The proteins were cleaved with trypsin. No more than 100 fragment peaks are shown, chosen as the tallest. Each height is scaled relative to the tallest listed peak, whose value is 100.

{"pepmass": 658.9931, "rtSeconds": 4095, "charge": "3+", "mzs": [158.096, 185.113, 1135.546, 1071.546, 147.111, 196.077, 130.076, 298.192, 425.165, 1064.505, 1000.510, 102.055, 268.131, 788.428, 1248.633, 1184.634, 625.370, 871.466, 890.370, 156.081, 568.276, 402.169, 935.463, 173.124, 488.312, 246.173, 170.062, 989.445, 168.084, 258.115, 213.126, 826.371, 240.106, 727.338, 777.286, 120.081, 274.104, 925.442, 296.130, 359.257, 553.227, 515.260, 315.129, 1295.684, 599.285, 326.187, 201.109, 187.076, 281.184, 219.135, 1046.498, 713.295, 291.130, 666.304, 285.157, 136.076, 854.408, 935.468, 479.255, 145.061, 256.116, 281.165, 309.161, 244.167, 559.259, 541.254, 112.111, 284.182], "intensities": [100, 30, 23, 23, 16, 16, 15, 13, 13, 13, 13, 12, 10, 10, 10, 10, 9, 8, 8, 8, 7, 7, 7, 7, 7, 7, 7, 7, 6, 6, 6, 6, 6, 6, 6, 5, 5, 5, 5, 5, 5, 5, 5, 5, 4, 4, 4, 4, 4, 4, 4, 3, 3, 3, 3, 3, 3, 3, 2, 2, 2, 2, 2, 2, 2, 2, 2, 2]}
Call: [+26.0157]-WLSGEQLAEM[+15.9949]YHELVK
Chance of being right: 0.85
Competing matches: something unlisted (0.15)
Precursor mass error: +0.9 ppm; Bond coverage: 10 of 15; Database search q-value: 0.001; Measured neutral mass: 1973.957 Da
Assignments: 102.06 = immonium E | 136.08 = immonium Y | 147.11 = y1 | 274.10 = SGE internal | 298.19 = a2 | 315.13 = GEQ internal | 326.19 = b2 | 488.31 = y4 | 568.28 = y9(2+) | 599.29 = b5 | 625.37 = y5 | 727.34 = b6 | 788.43 = y6 | 871.47 = y7-CH4SO | 935.47 = y7 | 1000.51 = y8-CH4SO | 1046.50 = y8-H2O | 1064.51 = y8 | 1071.55 = y9-CH4SO | 1135.55 = y9 | 1184.63 = y10-CH4SO | 1248.63 = y10